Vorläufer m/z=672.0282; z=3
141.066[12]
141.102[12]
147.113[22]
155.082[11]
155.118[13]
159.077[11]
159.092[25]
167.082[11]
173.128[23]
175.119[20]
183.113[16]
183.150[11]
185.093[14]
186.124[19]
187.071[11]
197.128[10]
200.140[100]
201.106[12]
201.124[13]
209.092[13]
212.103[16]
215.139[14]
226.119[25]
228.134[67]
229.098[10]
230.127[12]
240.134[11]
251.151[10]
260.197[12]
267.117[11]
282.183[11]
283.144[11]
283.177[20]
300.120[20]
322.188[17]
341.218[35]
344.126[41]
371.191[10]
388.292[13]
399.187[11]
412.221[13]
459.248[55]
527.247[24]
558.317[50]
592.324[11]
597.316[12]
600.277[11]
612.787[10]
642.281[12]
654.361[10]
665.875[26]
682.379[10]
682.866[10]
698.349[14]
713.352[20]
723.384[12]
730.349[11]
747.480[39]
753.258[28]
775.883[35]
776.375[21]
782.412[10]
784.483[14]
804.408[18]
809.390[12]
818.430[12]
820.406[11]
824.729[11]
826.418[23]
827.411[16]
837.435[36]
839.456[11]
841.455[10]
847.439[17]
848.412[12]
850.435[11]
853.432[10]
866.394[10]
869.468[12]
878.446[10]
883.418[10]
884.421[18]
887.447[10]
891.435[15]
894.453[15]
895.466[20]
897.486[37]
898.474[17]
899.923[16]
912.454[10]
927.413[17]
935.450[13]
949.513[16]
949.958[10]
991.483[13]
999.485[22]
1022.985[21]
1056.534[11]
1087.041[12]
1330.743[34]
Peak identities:
  147.113 y1+
  260.197 y2+
  388.292 y3+
  747.480 y6+
  1330.743 y12+
  665.875 y12++
  723.384 y13++
  837.435 y15++
  228.134 b2+
  341.218 b3+
  200.140 a2+
  300.120 SDP internal
  344.126 PMD internal
Suggested sequence: NLIPMDPNGLSDPYVKLK
Assignment confidence: probable, 90%
Modified residues: none | Theoretical neutral mass: 2013.0605 Da | Share of listed intensity explained: 26% | Bond coverage: 8 of 17 | Residues the ladder does not order: N1-L2, P4-M5, P7-D12, P13-V15

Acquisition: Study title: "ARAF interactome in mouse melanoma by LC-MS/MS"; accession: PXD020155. organism=Mus musculus. Sample conditions: strain: NRAS-mutated mouse melanoma cells; material: cultured melanoma cells; medium: HAM F-12 with 10% fetal bovine serum; extract: anti-ARAF immunoprecipitation, on-bead tryptic digest. Proteins were cut into peptides with trypsin. The fragmentation method was HCD, and the measurements were made on Q Exactive HF-X.